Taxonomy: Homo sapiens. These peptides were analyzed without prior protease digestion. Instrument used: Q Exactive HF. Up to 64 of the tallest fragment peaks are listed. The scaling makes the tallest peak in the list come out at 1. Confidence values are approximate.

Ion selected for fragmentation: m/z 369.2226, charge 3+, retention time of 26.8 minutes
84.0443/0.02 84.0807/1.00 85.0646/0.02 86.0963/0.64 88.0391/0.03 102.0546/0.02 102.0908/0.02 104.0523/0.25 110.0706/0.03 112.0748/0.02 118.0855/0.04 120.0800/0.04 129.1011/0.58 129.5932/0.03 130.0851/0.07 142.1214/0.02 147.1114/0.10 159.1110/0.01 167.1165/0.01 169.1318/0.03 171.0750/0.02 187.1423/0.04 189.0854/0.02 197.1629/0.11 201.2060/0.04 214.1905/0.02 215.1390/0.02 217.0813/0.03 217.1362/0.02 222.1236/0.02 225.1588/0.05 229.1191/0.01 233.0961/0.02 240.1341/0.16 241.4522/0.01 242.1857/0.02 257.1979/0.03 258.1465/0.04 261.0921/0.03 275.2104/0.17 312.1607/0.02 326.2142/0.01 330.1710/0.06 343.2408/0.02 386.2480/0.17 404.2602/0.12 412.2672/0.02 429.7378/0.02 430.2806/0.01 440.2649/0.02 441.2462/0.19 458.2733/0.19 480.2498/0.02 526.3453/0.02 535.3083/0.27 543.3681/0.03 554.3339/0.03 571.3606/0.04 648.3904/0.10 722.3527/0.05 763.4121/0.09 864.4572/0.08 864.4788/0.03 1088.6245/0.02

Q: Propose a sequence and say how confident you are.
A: KITDLMEKK, probability 0.99

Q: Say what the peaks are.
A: 147.11 y1, 275.21 y2, 404.26 y3, 535.31 y4, 648.39 y5, 763.41 y6, 864.46 y7, 242.19 b2, 343.24 b3, 458.27 b4, 571.36 b5, 480.25 b8(2+), 129.10 y1-H2O, 130.09 y1-NH3, 257.20 y2-H2O, 129.59 y2-NH3(2+), 386.25 y3-H2O, 225.16 b2-NH3, 326.21 b3-NH3, 440.26 b4-H2O, 441.25 b4-NH3, 554.33 b5-NH3, 214.19 a2, 215.14 internal IT, 217.08 internal TD, 229.12 internal DL, 233.10 internal ME-CO, 240.13 internal EK-H2O, 258.15 internal EK, 261.09 internal ME, 312.16 internal ITD-H2O, 330.17 internal ITD, 84.04 immonium E-H2O, 84.08 immonium K-NH3, 86.10 immonium L/I, 88.04 immonium D, 102.05 immonium E, 104.05 immonium M

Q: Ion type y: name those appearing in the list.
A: y1, y2, y3, y4, y5, y6 and y7.

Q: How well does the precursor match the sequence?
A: Error +22.3 ppm vs. calculated m/z 369.2144.